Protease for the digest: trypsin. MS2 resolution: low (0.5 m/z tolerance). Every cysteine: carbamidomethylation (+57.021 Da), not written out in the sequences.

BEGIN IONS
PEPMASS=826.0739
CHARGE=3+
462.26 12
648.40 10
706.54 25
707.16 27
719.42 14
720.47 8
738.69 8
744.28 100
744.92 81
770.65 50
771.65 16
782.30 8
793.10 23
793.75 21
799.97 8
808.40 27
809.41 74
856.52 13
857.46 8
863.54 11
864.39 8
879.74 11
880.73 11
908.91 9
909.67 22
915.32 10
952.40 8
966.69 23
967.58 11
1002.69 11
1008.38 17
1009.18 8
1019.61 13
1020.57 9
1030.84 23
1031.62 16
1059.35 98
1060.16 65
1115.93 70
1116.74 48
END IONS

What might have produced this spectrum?
* VFLGGADGHVYELVYHAADTWR, 99%

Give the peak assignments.
m/z 462.26: y3
m/z 648.40: y5
m/z 719.42: y6
m/z 744.28: y20(3+)
m/z 856.52: y7
m/z 857.46: y7 iso1
m/z 879.74: b16(2+)
m/z 880.73: y14(2+)
m/z 908.91: y15(2+)
m/z 915.32: b17(2+)
m/z 966.69: y16(2+)
m/z 1008.38: b19(2+)
m/z 1019.61: y8
m/z 1020.57: y8 iso1
m/z 1030.84: y18(2+)
m/z 1059.35: y19(2+)
m/z 1115.93: y20(2+)

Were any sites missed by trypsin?
It has none.

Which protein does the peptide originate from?
Uncharacterized protein (CHLRE_09g394350v5, A0A2K3DDA3), residues 237 to 258.

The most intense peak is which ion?
m/z 744.28 is y20(3+): the last 20 residues (LGGADGHVYELVYHAADTWR), charge 3+.

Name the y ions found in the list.
y3, y5, y6, y7, y8, y14, y15, y16, y18, y19 and y20.